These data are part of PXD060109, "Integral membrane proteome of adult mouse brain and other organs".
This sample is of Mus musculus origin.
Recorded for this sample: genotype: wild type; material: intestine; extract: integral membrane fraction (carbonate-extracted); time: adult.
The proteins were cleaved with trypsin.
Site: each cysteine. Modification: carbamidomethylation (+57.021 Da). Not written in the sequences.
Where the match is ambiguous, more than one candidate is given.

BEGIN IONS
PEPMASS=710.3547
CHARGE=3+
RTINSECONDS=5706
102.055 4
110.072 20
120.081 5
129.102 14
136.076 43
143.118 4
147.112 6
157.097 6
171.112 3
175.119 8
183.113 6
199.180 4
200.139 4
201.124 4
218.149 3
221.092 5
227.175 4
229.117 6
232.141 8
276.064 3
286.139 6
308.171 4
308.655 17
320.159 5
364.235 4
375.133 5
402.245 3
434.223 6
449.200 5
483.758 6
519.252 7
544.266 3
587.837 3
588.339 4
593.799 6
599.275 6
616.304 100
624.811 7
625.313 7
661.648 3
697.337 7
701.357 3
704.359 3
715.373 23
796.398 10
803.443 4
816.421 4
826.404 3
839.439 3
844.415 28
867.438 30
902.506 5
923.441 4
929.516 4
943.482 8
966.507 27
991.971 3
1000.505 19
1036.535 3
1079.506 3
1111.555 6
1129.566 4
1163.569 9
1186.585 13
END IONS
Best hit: LLHM[+15.9949]ADVAVYGVEVPGTEGR
Match confidence: high
Modified residues: oxidation on M4
Calculated mass: 2128.0623 Da
Explained intensity: 85%
Backbone bonds with an ion: 14 of 19
Protein: Long-chain fatty acid transport protein 4 (Slc27a4, Q91VE0)
Position in protein: 528-547
Measured neutral mass: 2128.042 Da
Order not shown by the fragments: M4-D6, G16-E18
Annotation: 175.119 y1 | 232.141 y2 | 519.252 y5 | 616.304 y6 | 308.655 y6^2 | 715.373 y7 | 844.415 y8 | 943.482 y9 | 1000.505 y10 | 1163.569 y11 | 227.175 b2 | 364.235 b3 | 697.337 b6 | 796.398 b7 | 867.438 b8 | 434.223 b8^2 | 966.507 b9 | 483.758 b9^2 | 1129.566 b10 | 1186.585 b11 | 593.799 b11^2 | 599.275 y6-NH3 | 826.404 y8-H2O | 803.443 b8-CH4SO | 902.506 b9-CH4SO | 1111.555 b10-H2O | 199.180 a2 | 839.439 a8 | 704.359 prec-H2O^3 | 129.102 int GV-CO | 143.118 int VA-CO | 157.097 int GV | 171.112 int VA | 201.124 int VE-CO | 221.092 int YG | 229.117 int VE | 286.139 int ADV | 320.159 int VYG | 449.200 int YGVE | 102.055 imm(E) | 110.072 imm(H) | 136.076 imm(Y)